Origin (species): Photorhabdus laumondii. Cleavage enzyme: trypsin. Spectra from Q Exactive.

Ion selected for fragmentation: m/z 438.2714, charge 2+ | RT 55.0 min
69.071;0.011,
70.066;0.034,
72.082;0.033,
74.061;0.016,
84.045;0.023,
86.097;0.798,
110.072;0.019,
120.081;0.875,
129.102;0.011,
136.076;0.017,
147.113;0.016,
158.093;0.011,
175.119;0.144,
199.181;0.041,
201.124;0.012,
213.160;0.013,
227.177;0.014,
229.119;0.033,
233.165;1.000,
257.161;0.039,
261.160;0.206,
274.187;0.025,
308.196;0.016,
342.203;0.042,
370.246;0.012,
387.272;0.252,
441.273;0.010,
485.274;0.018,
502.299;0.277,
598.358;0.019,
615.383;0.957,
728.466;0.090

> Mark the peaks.
175.119: y1, 274.187: y2, 387.272: y3, 502.299: y4, 615.383: y5, 308.196: y5^2, 728.466: y6, 261.160: b2, 158.093: y1-NH3, 257.161: y2-NH3, 370.246: y3-NH3, 485.274: y4-NH3, 598.358: y5-NH3, 233.165: a2, 199.181: int II-CO, 201.124: int ID-CO, 213.160: int LV, 227.177: int II, 229.119: int ID, 342.203: int IID, 441.273: int IDLV, 72.082: immonium V, 86.097: immonium L/I, 120.081: immonium F

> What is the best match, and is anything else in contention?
{"FIIDLVR": 0.99}

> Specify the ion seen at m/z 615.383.
m/z: 615.383 | Ion: y5 | Description: the last 5 residues (IDLVR), charge 1+